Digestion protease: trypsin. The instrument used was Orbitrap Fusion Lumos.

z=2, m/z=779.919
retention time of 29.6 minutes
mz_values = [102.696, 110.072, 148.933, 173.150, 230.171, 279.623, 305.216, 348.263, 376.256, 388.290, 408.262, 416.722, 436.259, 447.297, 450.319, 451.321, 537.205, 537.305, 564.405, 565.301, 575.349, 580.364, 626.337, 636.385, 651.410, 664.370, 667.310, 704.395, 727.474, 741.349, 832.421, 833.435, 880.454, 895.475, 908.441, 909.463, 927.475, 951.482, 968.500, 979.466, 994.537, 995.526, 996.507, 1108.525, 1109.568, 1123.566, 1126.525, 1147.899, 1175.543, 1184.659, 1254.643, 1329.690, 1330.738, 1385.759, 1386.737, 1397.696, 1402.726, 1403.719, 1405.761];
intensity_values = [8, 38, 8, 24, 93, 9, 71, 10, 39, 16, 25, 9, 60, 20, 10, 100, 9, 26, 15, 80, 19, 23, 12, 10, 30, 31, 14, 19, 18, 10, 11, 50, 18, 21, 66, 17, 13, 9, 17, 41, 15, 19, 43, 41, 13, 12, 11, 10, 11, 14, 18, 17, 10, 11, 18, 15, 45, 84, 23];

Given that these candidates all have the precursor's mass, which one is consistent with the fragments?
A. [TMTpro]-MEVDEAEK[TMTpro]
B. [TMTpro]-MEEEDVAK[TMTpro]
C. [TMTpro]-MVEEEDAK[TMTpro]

Candidate A, [TMTpro]-MEVDEAEK[TMTpro]. b and y ions matched to peaks: 12 for A, 6 for B and 6 for C.

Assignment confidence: high, 99%
Annotation:
305.216	tag ion
408.262	a1
436.259	b1
451.321	y1
537.305	a2
565.301	b2
580.364	y2
636.385	a3
651.410	y3
664.370	b3
895.475	y5
908.441	b5
951.482	a6
979.466	b6
994.537	y6
1108.525	b7
1123.566	y7
Likely also present: [TMTpro]-AAQEEYIK[TMTpro], charge 2, m/z 780.45; its peaks: y2 564.405, b3 575.349, b4 704.395, y3 727.474, b5 833.435, b6 996.507, y7 1184.659